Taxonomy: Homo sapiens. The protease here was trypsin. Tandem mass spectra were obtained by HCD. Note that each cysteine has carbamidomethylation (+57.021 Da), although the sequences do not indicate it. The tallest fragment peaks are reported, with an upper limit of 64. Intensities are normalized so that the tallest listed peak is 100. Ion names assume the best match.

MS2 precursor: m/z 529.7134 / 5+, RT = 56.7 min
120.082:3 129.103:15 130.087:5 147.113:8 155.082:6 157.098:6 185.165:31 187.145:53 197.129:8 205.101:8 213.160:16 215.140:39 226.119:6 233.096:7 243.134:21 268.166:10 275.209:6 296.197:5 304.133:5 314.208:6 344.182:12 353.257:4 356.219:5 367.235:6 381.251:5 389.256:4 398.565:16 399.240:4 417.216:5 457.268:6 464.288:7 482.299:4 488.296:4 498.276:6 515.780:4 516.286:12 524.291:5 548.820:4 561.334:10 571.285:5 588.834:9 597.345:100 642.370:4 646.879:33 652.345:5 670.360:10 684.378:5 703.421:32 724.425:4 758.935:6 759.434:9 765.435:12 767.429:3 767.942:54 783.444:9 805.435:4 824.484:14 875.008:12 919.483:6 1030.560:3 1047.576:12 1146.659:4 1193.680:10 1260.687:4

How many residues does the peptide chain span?
It contains 24 residues.

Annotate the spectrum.
120.08,imm F
129.10,y1-H2O
130.09,y1-NH3
147.11,y1
155.08,PG internal
185.17,a2
187.15,LT-CO internal
197.13,VP internal
205.10,TM-CO internal
213.16,b2
215.14,LT internal
226.12,APG internal
233.10,TM internal
243.13,LE internal
268.17,PGL internal
275.21,y2
296.20,b3-H2O
304.13,TMA internal
314.21,b3
344.18,TLE internal
356.22,LEI internal
381.25,PGLI internal
389.26,y3
398.57,y10^3+
417.22,LTMA internal
457.27,ITLE internal
482.30,PGLIT internal
498.28,b5-H2O
516.29,b5
548.82,y9^2+
588.83,y10-NH3^2+
597.35,y10^2+
642.37,a7
646.88,y11^2+
652.35,b7-H2O
670.36,b7
703.42,y12^2+
758.94,y13-H2O^2+
759.43,y13-NH3^2+
765.44,b8-H2O
767.94,y13^2+
783.44,b8
824.48,y14^2+
875.01,y15^2+
1193.68,y10

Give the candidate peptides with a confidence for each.
VLTMAPGLITLEIVPFRVAAYNKK 99%

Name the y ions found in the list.
y1, y2, y3, y9, y10, y11, y12, y13, y14 and y15.

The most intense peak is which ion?
Peak at m/z 597.345, assigned y10^2+: the last 10 residues (PFRVAAYNKK), charge 2+.

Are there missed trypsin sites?
2 found, after R17 and K23.